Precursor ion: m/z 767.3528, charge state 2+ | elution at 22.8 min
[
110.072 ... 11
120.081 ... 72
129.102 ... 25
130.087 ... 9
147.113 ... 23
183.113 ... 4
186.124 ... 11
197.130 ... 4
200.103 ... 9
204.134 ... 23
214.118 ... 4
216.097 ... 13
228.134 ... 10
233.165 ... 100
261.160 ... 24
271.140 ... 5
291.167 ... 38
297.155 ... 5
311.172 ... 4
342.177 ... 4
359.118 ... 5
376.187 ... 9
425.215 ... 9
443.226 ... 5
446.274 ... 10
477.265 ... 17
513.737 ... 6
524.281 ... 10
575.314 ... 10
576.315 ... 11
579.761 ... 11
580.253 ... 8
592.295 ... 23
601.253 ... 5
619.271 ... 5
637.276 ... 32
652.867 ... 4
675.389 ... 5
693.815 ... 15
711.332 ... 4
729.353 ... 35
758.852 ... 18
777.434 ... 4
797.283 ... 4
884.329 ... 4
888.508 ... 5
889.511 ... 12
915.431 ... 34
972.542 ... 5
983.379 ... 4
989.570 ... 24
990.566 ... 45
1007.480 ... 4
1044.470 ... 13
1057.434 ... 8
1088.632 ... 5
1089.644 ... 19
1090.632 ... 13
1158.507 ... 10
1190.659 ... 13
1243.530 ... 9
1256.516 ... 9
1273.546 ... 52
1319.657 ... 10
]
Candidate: FIN(+0.98)NEWHDSVSGK
Assignment confidence: 98%
Runners-up: nothing close
Mods: deamidation on N3
Error: +1.0 ppm
Matched intensity: 66%
Protein match: Aldehyde dehydrogenase 1A1 (ALDH1A1, P00352)
Species: Homo sapiens
Stretches of unproven order: S9-V10
Peak annotations: 233.17 a2; 120.08 immonium F; 1273.55 y11; 291.17 y3; 729.35 y7; 915.43 y8; 637.28 y11²⁺; 129.10 y1-H2O; 261.16 b2; 592.30 y6; 147.11 y1; 204.13 y2; 477.27 y5; 693.82 y12²⁺; 1044.47 y9; 110.07 immonium H; 579.76 y10²⁺; 186.12 y2-H2O; 1158.51 y10; 1256.52 y11-NH3; 1243.53 b10; 376.19 b3; 130.09 y1-NH3; 1057.43 b8; 513.74 y9-H2O²⁺; 359.12 internal N(+0.98)NE; 601.25 b5-H2O; 619.27 b5; 711.33 y7-H2O

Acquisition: Material from Homo sapiens was analysed. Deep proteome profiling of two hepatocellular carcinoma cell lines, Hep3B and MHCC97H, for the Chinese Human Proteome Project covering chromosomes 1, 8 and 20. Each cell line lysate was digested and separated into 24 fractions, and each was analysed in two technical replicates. The sample: run type: fraction series; strain: MHCC97H; material: cells; health: hepatocellular carcinoma; method: Q Exactive, data-dependent LC-MS/MS; fraction: fraction 4. The method of fragmentation was HCD.